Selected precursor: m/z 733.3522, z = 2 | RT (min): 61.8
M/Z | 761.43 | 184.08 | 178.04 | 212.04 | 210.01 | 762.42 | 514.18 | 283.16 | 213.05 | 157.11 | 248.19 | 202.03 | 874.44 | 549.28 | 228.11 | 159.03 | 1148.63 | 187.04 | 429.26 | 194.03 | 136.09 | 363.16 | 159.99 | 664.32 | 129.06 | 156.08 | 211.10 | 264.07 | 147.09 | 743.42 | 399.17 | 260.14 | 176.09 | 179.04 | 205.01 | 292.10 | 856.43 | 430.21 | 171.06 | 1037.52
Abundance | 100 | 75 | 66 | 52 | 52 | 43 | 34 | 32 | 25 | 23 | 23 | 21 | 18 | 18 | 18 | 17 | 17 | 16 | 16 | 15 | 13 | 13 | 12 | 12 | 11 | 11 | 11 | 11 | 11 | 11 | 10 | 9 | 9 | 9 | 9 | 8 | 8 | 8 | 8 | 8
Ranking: {"[+57.0215]-GSVQYLPDWDTK": "70%"}
Observed mass: 1464.690 Da
Marked peaks: 129.06 y1-H2O | 136.09 Imm-Y | 147.09 y1 | 159.03 Imm-W | 184.08 b2-H2O | 202.03 b2 | 248.19 y2 | 283.16 b3-H2O | 363.16 y3 | 429.26 b4 | 549.28 y4 | 664.32 y5 | 743.42 y6-H2O | 761.43 y6 | 762.42 y6 13C | 856.43 y7-H2O | 874.44 y7 | 1037.52 y8 | 1148.63 y9-NH3

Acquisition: Enzyme used for proteolysis: trypsin. Ions fragmented via HCD. Fragment m/z values are accurate only to about 0.5.